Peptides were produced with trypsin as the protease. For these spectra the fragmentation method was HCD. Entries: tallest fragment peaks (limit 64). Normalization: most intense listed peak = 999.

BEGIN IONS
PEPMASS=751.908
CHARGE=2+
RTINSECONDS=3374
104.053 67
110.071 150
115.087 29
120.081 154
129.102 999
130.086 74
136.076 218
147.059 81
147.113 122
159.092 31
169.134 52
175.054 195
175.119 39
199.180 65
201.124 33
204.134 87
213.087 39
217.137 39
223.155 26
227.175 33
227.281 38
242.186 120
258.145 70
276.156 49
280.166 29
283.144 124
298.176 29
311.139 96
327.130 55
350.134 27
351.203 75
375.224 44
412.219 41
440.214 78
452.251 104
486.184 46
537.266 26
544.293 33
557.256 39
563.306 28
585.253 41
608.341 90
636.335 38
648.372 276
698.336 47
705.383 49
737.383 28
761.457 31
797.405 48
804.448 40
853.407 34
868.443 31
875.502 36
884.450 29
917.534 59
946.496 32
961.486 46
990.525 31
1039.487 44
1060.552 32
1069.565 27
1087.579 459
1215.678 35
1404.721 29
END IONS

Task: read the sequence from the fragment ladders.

Precursor m/z = 751.908, charge = 2+, neutral mass = 1501.801 Da.

y series, read from the C-terminus, starting from water plus a proton (19.018):
y1 147.113: +128.095 = K
y2 204.134: +57.021 = G
y3 351.203: +147.069 = F
y4 452.251: +101.048 = T
y6 648.372: +196.121 = perhaps P + V (order unknown)
y7 761.457: +113.085 = L/I
y8 875.502: +114.045 = N
y9 990.525: +115.023 = D
y10 1087.579: +97.054 = P
y11 1215.678: +128.099 = K
Step from the final y ion to the whole peptide (MH+): 287.13 = perhaps M + R, or T + W (order unknown)

These steps get as far as {287.13}KPDNL{196.121}TFGK, leaving the gaps open. L = Leu or Ile.

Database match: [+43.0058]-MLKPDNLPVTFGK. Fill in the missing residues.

[+43.0058]-ML accounts for the 287.13 gap (calc. 287.130).
PV accounts for the 196.121 gap (calc. 196.121).
Calculated mass 1501.796 Da; observed 1501.801 Da.

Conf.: high, 90%
Interpreted peaks:
104.053  immonium M
120.081  immonium F
129.102  y1-H2O
130.086  y1-NH3
147.059  a1
147.113  y1
175.054  b1
204.134  y2
280.166  int. PVT-H2O
298.176  int. PVT
327.130  int. PDN
351.203  y3
440.214  int. PDNL
452.251  y4
537.266  int. PDNLP
544.293  y10 2+
608.341  y11 2+
636.335  int. PDNLPV
648.372  y6
761.457  y7
875.502  y8
990.525  y9
1069.565  y10-H2O
1087.579  y10
1215.678  y11